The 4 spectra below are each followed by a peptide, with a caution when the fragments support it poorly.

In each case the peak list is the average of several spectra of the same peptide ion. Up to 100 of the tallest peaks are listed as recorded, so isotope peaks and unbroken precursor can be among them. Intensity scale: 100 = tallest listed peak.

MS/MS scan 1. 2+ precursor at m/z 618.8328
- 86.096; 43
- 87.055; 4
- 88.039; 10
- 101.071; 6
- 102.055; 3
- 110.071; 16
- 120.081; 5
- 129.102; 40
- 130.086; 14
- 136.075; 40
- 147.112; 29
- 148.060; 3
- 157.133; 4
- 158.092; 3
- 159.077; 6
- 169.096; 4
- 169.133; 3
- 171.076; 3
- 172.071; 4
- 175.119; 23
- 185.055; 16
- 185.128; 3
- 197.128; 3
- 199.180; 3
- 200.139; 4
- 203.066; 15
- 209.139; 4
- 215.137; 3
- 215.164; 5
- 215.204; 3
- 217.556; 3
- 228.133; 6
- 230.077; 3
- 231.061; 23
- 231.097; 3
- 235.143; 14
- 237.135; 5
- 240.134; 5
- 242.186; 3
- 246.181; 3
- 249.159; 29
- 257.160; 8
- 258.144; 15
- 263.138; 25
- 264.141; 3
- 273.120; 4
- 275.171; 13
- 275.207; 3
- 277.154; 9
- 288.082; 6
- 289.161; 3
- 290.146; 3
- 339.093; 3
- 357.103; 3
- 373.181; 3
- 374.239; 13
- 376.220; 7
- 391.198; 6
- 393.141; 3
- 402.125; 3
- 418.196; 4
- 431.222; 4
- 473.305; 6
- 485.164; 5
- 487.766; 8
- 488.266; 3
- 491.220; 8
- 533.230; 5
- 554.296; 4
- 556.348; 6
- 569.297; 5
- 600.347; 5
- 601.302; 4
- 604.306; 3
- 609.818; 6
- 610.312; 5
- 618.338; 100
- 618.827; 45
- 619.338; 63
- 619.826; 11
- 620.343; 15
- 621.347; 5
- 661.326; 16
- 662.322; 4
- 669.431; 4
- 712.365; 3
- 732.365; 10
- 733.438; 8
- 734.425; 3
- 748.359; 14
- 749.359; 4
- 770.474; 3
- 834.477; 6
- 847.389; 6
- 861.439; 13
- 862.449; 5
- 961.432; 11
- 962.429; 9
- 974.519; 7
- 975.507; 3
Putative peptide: VYILSKDEGGR
Est. probability: 99%
Formula: C54H89N15O18
Labelled peaks: {"619.338": "precursor²⁺ 13C", "618.827": "precursor²⁺", "86.096": "imm. L/I", "136.075": "imm. Y", "263.138": "b2", "175.119": "y1", "661.326": "y6", "235.143": "a2", "748.359": "y7", "861.439": "y8", "88.039": "imm. D", "487.766": "y9²⁺", "376.220": "b3", "974.519": "y9", "609.818": "precursor-H2O²⁺", "862.449": "y8 13C", "610.312": "precursor-NH3²⁺", "569.297": "y10²⁺", "533.230": "y5", "749.359": "y7 13C", "418.196": "y4", "431.222": "y8²⁺", "662.322": "y6 13C", "102.055": "imm. E", "488.266": "y9²⁺ 13C", "158.092": "y1-NH3", "289.161": "y3", "264.141": "b2 13C", "975.507": "y9 13C"}

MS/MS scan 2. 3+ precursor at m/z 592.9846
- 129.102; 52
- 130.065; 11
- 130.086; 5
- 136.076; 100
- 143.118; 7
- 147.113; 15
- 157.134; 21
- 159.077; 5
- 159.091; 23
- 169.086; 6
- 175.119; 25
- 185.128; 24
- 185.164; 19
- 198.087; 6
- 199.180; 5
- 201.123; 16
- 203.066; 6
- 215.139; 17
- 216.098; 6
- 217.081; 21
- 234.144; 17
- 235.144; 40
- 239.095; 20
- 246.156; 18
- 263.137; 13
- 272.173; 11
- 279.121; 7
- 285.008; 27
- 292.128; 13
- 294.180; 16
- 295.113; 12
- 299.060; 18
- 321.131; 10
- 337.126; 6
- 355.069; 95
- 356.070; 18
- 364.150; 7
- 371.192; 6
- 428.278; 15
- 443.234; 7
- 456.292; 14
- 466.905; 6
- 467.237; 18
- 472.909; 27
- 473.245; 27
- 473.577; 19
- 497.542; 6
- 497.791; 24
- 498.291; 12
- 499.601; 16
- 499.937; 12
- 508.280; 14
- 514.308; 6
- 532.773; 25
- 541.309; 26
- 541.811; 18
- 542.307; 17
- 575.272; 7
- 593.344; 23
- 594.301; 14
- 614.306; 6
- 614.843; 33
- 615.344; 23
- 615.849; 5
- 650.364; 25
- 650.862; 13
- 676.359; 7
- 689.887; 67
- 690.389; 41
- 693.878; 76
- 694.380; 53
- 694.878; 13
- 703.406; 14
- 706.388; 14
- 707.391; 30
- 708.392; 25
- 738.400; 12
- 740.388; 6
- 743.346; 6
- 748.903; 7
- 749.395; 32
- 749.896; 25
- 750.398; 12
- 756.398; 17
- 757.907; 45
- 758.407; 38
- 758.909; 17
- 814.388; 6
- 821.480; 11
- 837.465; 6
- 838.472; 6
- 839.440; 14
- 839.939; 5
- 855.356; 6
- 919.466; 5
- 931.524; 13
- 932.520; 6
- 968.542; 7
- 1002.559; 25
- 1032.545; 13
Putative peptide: VYQSAFSPNLLERPR
Est. probability: 99%
Formula: C80H125N23O23
Protein: Inner membrane protein YeeA (yeeA, P33011)
Taxon: Escherichia coli
Labelled peaks: {"136.076": "imm. Y", "693.878": "y12²⁺", "694.380": "y12²⁺ 13C", "757.907": "y13²⁺", "235.144": "a2", "758.407": "y13²⁺ 13C", "614.843": "y10²⁺", "749.395": "y13-NH3²⁺", "541.309": "y9²⁺", "650.364": "y11²⁺", "175.119": "y1", "749.896": "y13-NH3²⁺ 13C", "497.791": "y8²⁺", "615.344": "y10²⁺ 13C", "541.811": "y9²⁺ 13C", "542.307": "y9²⁺ 13C2", "758.909": "y13²⁺ 13C2", "428.278": "y3", "839.440": "y14²⁺", "650.862": "y11²⁺ 13C", "263.137": "b2", "694.878": "y12²⁺ 13C2", "498.291": "y8²⁺ 13C", "750.398": "y13-NH3²⁺ 13C2", "272.173": "y2", "748.903": "y13-H2O²⁺", "615.849": "y10²⁺ 13C2", "839.939": "y14²⁺ 13C"}

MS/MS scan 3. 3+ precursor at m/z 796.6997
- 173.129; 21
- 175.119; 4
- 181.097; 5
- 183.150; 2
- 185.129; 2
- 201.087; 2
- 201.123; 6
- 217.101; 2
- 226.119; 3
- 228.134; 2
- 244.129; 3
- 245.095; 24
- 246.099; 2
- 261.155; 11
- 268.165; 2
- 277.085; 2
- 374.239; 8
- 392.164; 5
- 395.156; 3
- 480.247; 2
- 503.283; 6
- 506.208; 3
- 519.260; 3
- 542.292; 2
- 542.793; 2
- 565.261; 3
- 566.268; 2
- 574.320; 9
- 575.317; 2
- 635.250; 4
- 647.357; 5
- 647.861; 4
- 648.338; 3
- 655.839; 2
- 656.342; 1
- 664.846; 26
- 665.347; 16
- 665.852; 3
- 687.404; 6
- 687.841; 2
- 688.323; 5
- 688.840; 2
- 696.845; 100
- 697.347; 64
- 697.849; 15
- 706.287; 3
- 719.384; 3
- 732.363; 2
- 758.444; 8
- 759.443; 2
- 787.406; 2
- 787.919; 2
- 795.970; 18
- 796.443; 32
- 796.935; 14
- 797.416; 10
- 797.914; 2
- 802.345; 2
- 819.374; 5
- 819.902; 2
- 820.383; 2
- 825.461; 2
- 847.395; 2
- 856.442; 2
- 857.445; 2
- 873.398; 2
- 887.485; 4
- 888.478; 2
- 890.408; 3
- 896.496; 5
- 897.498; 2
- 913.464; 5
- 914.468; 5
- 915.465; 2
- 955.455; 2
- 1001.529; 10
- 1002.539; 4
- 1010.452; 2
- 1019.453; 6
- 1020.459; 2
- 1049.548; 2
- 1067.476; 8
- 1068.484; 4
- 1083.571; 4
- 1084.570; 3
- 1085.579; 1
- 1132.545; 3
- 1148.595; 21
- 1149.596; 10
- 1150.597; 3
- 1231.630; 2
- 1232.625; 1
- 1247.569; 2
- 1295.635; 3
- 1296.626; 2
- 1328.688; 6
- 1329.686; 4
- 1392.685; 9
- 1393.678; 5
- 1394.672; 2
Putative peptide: WTPIM(+15.99)STVM(+15.99)EIGYDNVESQR
Est. probability: 80%
Lower-ranked matches: W(+15.99)TPIMSTVM(+15.99)EIGYDNVESQR (5%)
Protein: Maltoporin (lamB, P02943)
Taxon: Escherichia coli
Labelled peaks for the first candidate: {"1067.476": "y9", "1068.484": "y9 13C", "175.119": "y1", "519.260": "y4", "732.363": "b6", "847.395": "y7", "480.247": "b4-H2O", "819.902": "y14-H2O²⁺", "1010.452": "y8"}

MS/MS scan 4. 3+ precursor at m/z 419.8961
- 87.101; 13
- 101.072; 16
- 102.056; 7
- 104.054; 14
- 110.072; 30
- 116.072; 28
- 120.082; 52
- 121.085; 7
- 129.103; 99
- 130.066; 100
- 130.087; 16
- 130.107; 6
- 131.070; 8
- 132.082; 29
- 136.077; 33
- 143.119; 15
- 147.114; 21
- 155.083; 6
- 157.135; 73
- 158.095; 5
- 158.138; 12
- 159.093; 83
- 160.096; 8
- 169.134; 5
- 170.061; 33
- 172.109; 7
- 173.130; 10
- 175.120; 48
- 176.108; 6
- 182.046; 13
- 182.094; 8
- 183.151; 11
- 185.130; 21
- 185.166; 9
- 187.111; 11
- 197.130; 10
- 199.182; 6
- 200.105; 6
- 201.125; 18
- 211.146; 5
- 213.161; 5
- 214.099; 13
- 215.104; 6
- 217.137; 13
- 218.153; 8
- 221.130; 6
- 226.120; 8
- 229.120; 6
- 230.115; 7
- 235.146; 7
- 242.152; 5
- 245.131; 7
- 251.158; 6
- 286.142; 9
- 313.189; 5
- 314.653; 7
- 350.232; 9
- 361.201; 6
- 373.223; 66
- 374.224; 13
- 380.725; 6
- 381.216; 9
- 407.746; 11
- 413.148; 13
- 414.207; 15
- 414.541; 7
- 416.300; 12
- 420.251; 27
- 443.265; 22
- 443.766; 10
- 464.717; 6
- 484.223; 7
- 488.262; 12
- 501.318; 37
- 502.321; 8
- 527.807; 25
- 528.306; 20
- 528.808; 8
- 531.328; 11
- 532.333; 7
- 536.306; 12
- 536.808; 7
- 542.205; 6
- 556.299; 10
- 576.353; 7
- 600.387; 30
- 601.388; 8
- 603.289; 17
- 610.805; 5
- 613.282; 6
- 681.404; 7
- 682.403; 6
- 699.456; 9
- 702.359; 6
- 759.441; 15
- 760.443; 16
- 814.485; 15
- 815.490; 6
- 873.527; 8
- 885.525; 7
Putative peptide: WWADVVKPTR
Est. probability: 99%
Formula: C60H88N16O14
Protein: Glycosyl hydrolase DigH (digH, P64426)
Taxon: Escherichia coli
Labelled peaks: {"159.093": "imm. W", "373.223": "y3", "175.120": "y1", "501.318": "y4", "600.387": "y5", "443.265": "y8²⁺", "814.485": "y7", "374.224": "y3 13C", "536.306": "y9²⁺", "407.746": "y7²⁺", "443.766": "y8²⁺ 13C", "699.456": "y6", "350.232": "y6²⁺", "286.142": "int ADV", "502.321": "y4 13C", "601.388": "y5 13C", "160.096": "imm. W 13C", "536.808": "y9²⁺ 13C", "885.525": "y8", "815.490": "y7 13C", "158.095": "y1-NH3"}

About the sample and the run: Sample species: Escherichia coli. Fragmentation by HCD.